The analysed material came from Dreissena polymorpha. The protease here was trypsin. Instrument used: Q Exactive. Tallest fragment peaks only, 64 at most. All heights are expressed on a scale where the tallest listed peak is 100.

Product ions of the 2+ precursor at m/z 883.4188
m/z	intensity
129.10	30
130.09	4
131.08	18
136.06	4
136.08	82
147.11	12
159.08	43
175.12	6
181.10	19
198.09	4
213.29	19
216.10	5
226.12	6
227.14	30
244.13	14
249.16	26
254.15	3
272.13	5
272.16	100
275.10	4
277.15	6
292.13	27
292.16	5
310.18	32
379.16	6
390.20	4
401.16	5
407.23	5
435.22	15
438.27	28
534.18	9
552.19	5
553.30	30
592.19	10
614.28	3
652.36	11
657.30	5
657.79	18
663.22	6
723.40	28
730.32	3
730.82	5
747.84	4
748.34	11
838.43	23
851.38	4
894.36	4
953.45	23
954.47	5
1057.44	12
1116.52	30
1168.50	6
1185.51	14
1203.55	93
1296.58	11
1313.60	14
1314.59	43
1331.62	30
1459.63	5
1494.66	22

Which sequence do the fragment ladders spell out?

Converting the precursor at m/z 883.4188 (2+) to neutral mass gives 1764.823 Da.

y series read C-terminus first; origin at water plus a proton (19.018):
y1 147.11: +128.09 = K
y2 310.18: +163.07 = Y
y3 438.27: +128.09 = K
y4 553.30: +115.03 = D
y5 652.36: +99.06 = V
y6 723.40: +71.04 = A
y7 838.43: +115.03 = D
y8 953.45: +115.02 = D
y9 1116.52: +163.07 = Y
y10 1203.55: +87.03 = S
y11 1331.62: +128.07 = Q
y12 1494.66: +163.04 = Y
Intact peptide (MH+) less the final y ion: 271.17 = a gap (residues unknown)

From the N-terminus, the b series, with one proton (1.007) as its origin:
b2 159.08: +158.07 = a gap that fits A + S, or G + T (order open)
b3 272.16: +113.08 = L/I
b4 435.22: +163.06 = Y

Reading, N- to C-terminus: [158.07 Da]LYQSYDDAVDKYK (unresolved stretches are given as masses). Each L may be isoleucine.

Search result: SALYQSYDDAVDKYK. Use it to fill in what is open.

158.07: SA, 158.069 by calculation
Peptide mass: 1764.821 Da (calculated).

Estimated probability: 99%
Explained peaks: y1-H2O = 129.10, y1-NH3 = 130.09, a2 = 131.08, Imm-Y = 136.08, y1 = 147.11, b2 = 159.08, internal QS-H2O = 198.09, internal QS = 216.10, internal DK = 244.13, internal LY-CO = 249.16, b3-H2O = 254.15, b3 = 272.16, internal LY = 277.15, internal YQ = 292.13, y2-H2O = 292.16, y2 = 310.18, internal YQS = 379.16, internal DDAV = 401.16, a4 = 407.23, b4 = 435.22, y3 = 438.27, y4 = 553.30, y5 = 652.36, y11-H2O 2+ = 657.30, y11-NH3 2+ = 657.79, y6 = 723.40, y12 2+ = 747.84, y7 = 838.43, y8 = 953.45, y9 = 1116.52, y10 = 1203.55, y11-H2O = 1313.60, y11-NH3 = 1314.59, y11 = 1331.62, y12 = 1494.66